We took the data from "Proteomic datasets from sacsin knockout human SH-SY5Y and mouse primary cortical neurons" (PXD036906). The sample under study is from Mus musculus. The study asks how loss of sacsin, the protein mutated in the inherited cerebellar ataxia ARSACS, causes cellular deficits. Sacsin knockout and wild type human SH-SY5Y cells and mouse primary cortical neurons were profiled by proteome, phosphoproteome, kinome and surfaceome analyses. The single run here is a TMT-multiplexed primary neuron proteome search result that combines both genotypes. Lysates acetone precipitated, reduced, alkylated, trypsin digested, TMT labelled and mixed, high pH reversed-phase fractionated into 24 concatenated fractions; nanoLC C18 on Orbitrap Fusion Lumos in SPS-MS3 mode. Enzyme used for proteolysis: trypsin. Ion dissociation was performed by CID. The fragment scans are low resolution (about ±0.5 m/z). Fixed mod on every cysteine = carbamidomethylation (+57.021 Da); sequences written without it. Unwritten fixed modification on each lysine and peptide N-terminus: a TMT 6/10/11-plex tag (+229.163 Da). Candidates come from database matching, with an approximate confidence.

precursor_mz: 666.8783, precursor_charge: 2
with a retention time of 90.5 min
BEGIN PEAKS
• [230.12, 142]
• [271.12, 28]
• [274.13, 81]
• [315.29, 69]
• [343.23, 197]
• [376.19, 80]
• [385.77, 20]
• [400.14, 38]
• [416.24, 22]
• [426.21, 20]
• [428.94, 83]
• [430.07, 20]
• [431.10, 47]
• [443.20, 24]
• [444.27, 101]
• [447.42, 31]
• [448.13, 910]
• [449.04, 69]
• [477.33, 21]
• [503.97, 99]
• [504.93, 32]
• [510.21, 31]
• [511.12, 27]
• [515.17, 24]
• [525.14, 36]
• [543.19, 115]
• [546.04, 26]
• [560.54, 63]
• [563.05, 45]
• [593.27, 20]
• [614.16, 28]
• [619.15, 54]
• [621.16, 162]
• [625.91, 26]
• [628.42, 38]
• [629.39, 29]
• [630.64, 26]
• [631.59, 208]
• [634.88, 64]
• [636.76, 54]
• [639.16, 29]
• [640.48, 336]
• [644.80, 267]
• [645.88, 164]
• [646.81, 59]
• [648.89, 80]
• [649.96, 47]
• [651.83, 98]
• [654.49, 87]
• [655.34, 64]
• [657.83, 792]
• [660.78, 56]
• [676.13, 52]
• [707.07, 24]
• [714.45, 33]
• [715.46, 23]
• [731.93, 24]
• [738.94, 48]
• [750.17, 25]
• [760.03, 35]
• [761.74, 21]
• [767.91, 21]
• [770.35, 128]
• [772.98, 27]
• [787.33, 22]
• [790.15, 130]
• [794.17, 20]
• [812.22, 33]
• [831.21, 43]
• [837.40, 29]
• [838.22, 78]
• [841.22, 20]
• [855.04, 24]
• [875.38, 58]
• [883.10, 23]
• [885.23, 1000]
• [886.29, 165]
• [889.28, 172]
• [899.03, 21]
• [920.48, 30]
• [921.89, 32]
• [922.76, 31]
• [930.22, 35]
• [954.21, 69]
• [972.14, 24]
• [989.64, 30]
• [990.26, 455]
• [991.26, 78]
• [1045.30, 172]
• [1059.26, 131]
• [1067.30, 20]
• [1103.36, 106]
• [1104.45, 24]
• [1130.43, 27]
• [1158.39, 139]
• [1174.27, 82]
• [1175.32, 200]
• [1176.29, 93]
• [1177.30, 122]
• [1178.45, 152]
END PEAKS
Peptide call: LTVNLDCIR (50%); or LTVNLDCLR (50%)
Observed mass: 1331.742 Da
Marked peaks for the first candidate: 343.23 -> b1, 416.24 -> a2, 426.21 -> b2-H2O, 431.10 -> y3-NH3, 444.27 -> b2, 448.13 -> y3, 449.04 -> y3 isotope, 515.17 -> a3, 525.14 -> b3-H2O, 543.19 -> b3, 546.04 -> y4-NH3, 563.05 -> y4, 639.16 -> b4-H2O, 657.83 -> p-H2O 2+, 676.13 -> y5, 770.35 -> b5, 790.15 -> y6, 885.23 -> b6, 886.29 -> b6 isotope, 889.28 -> y7, 990.26 -> y8, 991.26 -> y8 isotope, 1045.30 -> b7, 1158.39 -> b8